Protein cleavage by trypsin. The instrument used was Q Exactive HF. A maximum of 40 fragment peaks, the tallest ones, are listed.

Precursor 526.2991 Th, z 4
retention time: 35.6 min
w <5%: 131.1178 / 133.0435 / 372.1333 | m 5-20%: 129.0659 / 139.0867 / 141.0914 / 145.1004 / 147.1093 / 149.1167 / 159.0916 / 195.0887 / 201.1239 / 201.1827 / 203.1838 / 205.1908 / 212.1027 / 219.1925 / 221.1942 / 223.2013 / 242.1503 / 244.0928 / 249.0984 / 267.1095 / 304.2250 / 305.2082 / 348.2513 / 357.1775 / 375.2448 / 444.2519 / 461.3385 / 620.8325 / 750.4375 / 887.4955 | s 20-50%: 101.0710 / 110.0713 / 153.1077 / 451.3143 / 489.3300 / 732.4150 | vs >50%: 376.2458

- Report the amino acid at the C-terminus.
  Lysine (K).

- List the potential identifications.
  [iTRAQ8plex]-ALQDLQLEHGNQK[iTRAQ8plex] - very strong

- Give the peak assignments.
  101.0710 [Imm-Q], 110.0713 [Imm-H], 242.1503 [LQ internal], 244.0928 [QD internal], 249.0984 [EH-18 internal], 267.1095 [EH internal], 305.2082 [whole tag], 348.2513 [a1], 357.1775 [LQD internal], 376.2458 [b1], 444.2519 [y5^2], 451.3143 [y1], 461.3385 [a2], 489.3300 [b2], 620.8325 [y8-17^2], 732.4150 [b4], 750.4375 [y4], 887.4955 [y5]

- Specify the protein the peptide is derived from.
  Leucine zipper transcription factor-like protein 1 (LZTFL1, A0A452FVD5), residues 191 to 203.

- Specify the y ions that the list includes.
  y1, y4 and y5.

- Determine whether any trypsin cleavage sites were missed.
  No missed sites.